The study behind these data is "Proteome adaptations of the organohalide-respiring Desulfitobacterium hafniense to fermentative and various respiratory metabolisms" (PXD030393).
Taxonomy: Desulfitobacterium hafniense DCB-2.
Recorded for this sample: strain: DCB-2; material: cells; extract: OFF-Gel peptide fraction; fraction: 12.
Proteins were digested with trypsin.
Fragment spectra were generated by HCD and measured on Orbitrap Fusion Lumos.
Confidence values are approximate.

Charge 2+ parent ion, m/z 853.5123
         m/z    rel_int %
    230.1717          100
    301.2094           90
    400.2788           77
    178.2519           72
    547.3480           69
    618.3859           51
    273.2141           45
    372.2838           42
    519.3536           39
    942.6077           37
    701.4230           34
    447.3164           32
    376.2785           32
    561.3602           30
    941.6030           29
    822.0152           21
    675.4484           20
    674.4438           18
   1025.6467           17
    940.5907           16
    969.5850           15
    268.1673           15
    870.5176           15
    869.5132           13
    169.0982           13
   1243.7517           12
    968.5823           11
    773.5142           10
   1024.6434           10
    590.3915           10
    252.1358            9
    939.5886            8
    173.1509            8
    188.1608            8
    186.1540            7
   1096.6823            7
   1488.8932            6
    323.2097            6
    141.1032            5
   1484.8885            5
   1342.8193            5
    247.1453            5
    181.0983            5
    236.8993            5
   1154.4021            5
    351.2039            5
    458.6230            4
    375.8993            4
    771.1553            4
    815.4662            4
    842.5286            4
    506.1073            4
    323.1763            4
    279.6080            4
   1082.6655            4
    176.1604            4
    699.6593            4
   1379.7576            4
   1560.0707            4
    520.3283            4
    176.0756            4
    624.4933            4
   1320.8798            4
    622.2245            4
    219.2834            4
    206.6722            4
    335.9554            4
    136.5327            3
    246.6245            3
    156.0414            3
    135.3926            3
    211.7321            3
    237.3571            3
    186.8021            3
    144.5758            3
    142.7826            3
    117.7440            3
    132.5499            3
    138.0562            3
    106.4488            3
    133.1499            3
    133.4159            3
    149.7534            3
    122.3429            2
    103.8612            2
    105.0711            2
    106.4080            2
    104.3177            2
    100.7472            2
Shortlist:
#1 (tmt)-AVFAM(ox)PAVINAK(tmt) | 0.98
Mods: a TMT 6/10/11-plex tag on the N-terminus, oxidation on M5 and a TMT 6/10/11-plex tag on K12
Intensity explained: 64%
Species: Desulfitobacterium hafniense
Stretches of unproven order: P6-A7
Assigned peaks: 376.2785 (y1) | 447.3164 (y2) | 561.3602 (y3) | 674.4438 (y4) | 773.5142 (y5) | 941.6030 (y7) | 301.2094 (b1) | 400.2788 (b2) | 547.3480 (b3) | 618.3859 (b4) | 1024.6434 (y8-64) | 701.4230 (b5-64) | 869.5132 (b7-64) | 968.5823 (b8-64) | 273.2141 (a1) | 372.2838 (a2) | 519.3536 (a3) | 590.3915 (a4) | 141.1032 (int. PA-28) | 169.0982 (int. PA) | 247.1453 (int. VF) | 268.1673 (int. PAV) | 230.1717 (cleaved tag) | 870.5176 (b7-64 iso1)